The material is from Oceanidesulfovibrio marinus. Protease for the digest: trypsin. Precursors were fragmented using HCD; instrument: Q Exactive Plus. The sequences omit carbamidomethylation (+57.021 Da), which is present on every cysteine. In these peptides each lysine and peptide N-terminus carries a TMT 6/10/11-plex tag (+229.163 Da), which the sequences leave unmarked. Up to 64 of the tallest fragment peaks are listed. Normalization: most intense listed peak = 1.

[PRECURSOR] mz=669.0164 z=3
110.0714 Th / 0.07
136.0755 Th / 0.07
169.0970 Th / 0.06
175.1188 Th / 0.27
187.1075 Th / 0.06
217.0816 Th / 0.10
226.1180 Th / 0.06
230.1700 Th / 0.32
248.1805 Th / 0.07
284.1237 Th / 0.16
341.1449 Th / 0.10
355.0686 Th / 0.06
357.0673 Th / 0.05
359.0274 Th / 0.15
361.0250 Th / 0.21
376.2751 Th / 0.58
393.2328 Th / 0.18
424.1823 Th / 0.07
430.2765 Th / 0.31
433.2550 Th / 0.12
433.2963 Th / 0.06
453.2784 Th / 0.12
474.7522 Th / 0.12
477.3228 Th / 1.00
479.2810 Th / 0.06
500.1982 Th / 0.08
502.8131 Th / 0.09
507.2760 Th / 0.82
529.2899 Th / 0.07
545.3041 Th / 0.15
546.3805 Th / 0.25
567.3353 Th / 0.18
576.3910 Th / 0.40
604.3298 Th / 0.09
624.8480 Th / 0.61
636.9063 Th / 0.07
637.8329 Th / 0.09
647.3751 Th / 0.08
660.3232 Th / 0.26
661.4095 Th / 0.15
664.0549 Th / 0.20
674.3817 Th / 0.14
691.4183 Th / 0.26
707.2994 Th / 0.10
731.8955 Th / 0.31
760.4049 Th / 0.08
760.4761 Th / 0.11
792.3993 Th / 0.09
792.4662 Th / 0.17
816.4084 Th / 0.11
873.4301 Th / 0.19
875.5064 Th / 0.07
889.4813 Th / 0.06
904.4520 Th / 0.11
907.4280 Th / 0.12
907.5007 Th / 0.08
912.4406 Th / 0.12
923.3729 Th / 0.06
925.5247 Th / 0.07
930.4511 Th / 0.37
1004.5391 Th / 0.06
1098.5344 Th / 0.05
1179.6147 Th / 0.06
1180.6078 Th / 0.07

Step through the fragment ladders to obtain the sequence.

The neutral mass calculated from the precursor m/z 669.0164 and charge 3+ is 2004.027 Da.

y series read C-terminus first; origin at water plus a proton (19.018):
y1 376.2751: +357.2573 = K(+229.16)
y2 477.3228: +101.0477 = T
y3 576.3910: +99.0682 = V
y4 691.4183: +115.0273 = D
y5 792.4662: +101.0479 = T
y6 907.5007: +115.0345 = D
Taking the last y ion from MH+ leaves 1097.53 = an unassigned stretch

b ions in order from the N-terminus, measured from a proton (1.007):
b1 393.2328: +392.2255 = Y with the terminal +229.16
b2 507.2760: +114.0432 = N
b3 604.3298: +97.0538 = P
b5 816.4084: +212.0786 = a gap that fits D + P (order open)
b6 873.4301: +57.0217 = G
b7 930.4511: +57.0210 = G
b9 1098.5344: +168.0833 = a gap that fits A + P (order open)

That gives YNP<212.0786>GG<168.0833>DTDVTK; these steps do not settle the rest.

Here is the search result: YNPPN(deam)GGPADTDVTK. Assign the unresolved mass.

212.0786 Da is PN(deam), whose residues add up to 212.080.
168.0833 Da is PA, whose residues add up to 168.090.
The whole peptide comes to 2004.021 Da, against 2004.027 measured.

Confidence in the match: very strong, 98%
Peak annotations: 477.3228: y2 | 507.2760: b2 | 376.2751: y1 | 576.3910: y3 | 930.4511: b7 | 230.1700: intact tag | 691.4183: y4 | 873.4301: b6 | 393.2328: b1 | 792.4662: y5 | 284.1237: int(PAD) | 912.4406: b7-H2O | 816.4084: b5 | 341.1449: int(GPAD) | 217.0816: int(DT) | 604.3298: b3 | 907.5007: y6 | 500.1982: int(PADTD) | 136.0755: imm(Y) | 529.2899: y8-H2O 2+ | 424.1823: int(NPPN(deam)) | 226.1180: int(GPA) | 169.0970: int(PA) | 479.2810: a2 | 889.4813: y6-H2O | 1098.5344: b9